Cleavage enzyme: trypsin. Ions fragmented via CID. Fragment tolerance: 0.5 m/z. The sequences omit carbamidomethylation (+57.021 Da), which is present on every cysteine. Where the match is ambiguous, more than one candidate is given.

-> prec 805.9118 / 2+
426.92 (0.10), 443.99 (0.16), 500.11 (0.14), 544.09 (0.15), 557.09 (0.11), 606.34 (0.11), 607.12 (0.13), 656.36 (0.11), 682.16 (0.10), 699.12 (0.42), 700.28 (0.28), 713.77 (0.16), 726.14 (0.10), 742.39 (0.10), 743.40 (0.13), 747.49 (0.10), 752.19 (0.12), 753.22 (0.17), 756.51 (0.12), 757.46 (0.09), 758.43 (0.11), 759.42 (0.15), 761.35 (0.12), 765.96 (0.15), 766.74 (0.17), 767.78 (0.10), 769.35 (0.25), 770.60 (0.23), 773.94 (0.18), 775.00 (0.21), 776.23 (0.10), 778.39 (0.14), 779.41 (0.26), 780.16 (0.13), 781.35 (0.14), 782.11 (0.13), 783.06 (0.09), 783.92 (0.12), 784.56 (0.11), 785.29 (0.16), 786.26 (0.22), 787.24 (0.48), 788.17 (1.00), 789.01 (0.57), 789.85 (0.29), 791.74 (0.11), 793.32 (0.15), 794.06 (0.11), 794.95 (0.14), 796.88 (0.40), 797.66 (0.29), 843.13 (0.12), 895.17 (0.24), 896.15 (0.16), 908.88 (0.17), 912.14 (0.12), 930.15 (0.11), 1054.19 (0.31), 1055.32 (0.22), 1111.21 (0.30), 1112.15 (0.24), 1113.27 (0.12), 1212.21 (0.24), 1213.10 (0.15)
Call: AIDVTGPNGSPIQDAR
Est. probability: 99%
Other possibilities: n/a
Mods: none
Chemical formula: C67H111N21O25
Bond coverage: 7 of 15
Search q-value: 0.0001
Order not shown by the fragments: A1-I2, D3-V4, P7-N8, P11-R16
Peaks accounted for: 699.12: y6, 786.26: y7, 843.13: y8, 1054.19: y10, 1111.21: y11, 1212.21: y12, 713.77: y14++, 500.11: b5, 557.09: b6, 912.14: b10, 895.17: b10-NH3, 796.88: parent-H2O++, 896.15: b10-NH3 M+1, 1055.32: y10 M+1, 1112.15: y11 M+1, 1213.10: y12 M+1